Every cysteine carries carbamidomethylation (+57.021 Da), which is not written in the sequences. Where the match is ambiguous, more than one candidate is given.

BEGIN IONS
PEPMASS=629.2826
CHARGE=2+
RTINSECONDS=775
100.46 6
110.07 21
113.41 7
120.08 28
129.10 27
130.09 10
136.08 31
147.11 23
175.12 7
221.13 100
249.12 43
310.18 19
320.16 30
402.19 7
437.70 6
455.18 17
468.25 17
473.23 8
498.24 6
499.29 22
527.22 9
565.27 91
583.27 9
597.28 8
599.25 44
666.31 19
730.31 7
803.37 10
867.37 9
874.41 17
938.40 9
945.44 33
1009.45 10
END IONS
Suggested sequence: TFAAHM(+15.99)DGTYK - near certain, 99%
Modifications: oxidation on M6
Monoisotopic mass: 1256.5496 Da
Precursor mass error: +0.9 ppm
Intensity explained: 65%
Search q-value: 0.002
Specificity: one end was not made by the enzyme
Order not shown by the fragments: T1-F2, G8-T9
Ion assignments:
147.11,y1
310.18,y2
468.25,y4
583.27,y5
730.31,y6
867.37,y7
938.40,y8
1009.45,y9
249.12,b2
320.16,b3
129.10,y1-H2O
130.09,y1-NH3
666.31,y6-CH4SO
803.37,y7-CH4SO
945.44,y9-CH4SO
221.13,a2
597.28,precursor-CH4SO^2
110.07,immonium H
120.08,immonium F
136.08,immonium Y

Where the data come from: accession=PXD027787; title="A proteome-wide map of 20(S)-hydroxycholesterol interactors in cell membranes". Taxonomy: Mus musculus. Sample details: strain: NIH3T3; material: cell lysate; extract: biotinylated 20(S)-hydroxycholesterol probe pulldown. Digest: trypsin. Fragmentation = HCD.